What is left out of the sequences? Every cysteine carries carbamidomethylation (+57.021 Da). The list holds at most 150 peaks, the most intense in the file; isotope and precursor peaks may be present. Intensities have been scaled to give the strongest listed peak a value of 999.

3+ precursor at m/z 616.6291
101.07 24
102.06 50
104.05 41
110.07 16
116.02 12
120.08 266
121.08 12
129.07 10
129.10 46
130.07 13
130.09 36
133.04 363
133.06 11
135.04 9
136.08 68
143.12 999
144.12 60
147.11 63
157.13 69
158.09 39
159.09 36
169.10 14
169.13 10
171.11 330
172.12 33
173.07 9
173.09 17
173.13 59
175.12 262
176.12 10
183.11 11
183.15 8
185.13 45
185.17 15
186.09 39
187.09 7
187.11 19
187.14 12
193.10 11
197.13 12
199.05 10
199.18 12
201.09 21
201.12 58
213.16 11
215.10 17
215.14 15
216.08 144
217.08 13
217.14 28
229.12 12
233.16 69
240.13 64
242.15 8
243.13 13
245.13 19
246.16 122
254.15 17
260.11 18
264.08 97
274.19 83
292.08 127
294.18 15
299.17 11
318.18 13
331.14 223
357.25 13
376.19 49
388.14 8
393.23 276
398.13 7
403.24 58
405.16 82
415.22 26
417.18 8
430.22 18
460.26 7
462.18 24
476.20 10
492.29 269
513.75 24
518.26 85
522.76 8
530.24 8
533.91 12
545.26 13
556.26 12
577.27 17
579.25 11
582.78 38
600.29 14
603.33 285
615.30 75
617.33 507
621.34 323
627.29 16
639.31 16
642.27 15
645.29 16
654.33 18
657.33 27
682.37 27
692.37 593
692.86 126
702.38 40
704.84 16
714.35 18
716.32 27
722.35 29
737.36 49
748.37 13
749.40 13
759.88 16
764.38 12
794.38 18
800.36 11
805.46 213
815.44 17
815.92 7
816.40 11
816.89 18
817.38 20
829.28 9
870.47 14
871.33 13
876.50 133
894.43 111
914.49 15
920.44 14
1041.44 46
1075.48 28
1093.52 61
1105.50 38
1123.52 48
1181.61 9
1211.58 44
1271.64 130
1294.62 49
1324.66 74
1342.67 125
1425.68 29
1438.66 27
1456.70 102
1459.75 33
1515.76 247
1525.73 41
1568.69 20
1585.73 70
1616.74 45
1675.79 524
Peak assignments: no assignments
Top hit: unidentified

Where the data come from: The origin of the sample is Trypanosoma brucei. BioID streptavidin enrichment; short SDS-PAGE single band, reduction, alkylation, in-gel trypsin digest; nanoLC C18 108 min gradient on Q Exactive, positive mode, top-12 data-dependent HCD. The peptides result from digestion with trypsin. Spectra were acquired on Q Exactive. These are deconvoluted peaks, so an ion of higher charge, the precursor included, can appear at its 1+ m/z.